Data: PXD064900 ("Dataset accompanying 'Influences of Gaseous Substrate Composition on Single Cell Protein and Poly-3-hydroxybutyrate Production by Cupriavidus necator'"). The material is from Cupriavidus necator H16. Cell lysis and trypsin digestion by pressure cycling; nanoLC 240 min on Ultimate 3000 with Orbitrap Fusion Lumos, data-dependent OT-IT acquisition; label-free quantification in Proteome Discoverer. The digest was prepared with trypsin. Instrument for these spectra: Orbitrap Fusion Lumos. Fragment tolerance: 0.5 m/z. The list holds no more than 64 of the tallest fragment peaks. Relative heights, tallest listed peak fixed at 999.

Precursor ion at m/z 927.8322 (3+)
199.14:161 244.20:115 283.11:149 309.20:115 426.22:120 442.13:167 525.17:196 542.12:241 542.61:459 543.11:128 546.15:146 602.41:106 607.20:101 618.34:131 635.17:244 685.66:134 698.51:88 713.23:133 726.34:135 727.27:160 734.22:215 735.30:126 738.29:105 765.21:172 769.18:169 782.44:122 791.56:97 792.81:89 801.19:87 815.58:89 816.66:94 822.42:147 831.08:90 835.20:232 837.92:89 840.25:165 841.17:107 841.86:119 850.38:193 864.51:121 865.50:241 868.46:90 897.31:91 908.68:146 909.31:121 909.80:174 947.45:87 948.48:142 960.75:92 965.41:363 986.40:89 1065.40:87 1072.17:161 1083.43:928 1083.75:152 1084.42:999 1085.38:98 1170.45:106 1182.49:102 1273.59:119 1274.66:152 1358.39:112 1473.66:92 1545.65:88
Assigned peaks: y_2 +PK 244.20, y_10 986.40, y_11 +P 1083.43, y_11(2+) 542.61, y_12 +V 1182.49, y_19(2+) 909.31, y_24(2+) 1170.45, b_5 442.13, b_8 +PLL 765.21, b_9 +V 864.51, b_10 +T 965.41, b_14 1273.59, b_15(2+) +P 685.66, b_18(2+) +TQV 850.38, y_9-NH3 840.25, b_10-H2O 947.45, b_16-H2O(2+) 727.27, b_17-H2O(2+) 791.56, y_22(2+) or y_11-H2O 1065.40, y_9-NH3 13C 841.17
Interpretation: APATTPLLVTPPGGPTQVPEGAQQSAAPK (prob. 90%)
PTMs: none; Formula: C123H201N33O40; Precursor error: +1.4 ppm; Explained intensity: 36%; Backbone bonds with an ion: 10 of 28; Species: Cupriavidus necator; Precursor neutral mass: 2780.475 Da; Order not fixed by the main ion series: A1-T5, P6-L8, P11-G14, T16-Q17, E20-A27, P28-K29